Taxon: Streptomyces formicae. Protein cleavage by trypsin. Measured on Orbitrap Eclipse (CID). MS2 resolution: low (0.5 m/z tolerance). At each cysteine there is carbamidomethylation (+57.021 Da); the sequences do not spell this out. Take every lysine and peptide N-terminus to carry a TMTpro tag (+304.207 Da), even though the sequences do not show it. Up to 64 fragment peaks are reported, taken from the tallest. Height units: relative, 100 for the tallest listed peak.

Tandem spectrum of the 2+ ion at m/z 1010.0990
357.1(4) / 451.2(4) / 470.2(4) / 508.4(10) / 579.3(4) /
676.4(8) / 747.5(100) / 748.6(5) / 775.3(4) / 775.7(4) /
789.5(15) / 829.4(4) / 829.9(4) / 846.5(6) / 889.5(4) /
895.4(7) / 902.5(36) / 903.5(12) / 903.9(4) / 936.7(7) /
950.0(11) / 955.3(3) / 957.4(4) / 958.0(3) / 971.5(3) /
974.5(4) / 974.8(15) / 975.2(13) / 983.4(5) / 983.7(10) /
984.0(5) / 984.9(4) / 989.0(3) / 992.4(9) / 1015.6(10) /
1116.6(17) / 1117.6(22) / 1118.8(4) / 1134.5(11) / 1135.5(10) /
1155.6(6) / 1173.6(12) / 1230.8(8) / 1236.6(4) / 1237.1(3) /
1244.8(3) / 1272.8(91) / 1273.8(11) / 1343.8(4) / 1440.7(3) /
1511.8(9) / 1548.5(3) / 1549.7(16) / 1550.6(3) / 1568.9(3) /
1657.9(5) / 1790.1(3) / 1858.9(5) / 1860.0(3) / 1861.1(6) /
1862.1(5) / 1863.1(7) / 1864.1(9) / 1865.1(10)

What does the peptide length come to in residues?
15 residues long.

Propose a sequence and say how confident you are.
GPGCLIITGVPAAGK, 0.99

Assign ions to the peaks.
747.5 [y5], 1272.8 [b10], 902.5 [b6], 1117.6 [y9], 1116.6 [b8], 789.5 [b5], 903.5 [y7], 1173.6 [b9], 1273.8 [b10 iso1], 508.4 [y2], 1015.6 [b7], 1511.8 [b13], 676.4 [b4], 1230.8 [y10], 846.5 [y6], 1155.6 [b9-H2O], 1657.9 [y14], 748.6 [y5 iso1], 579.3 [y3], 1343.8 [y11], 451.2 [y1], 1244.8 [a10], 1568.9 [b14], 1440.7 [b12]

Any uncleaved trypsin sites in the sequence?
Missed sites: 0.

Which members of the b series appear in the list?
b4, b5, b6, b7, b8, b9, b10, b12, b13 and b14.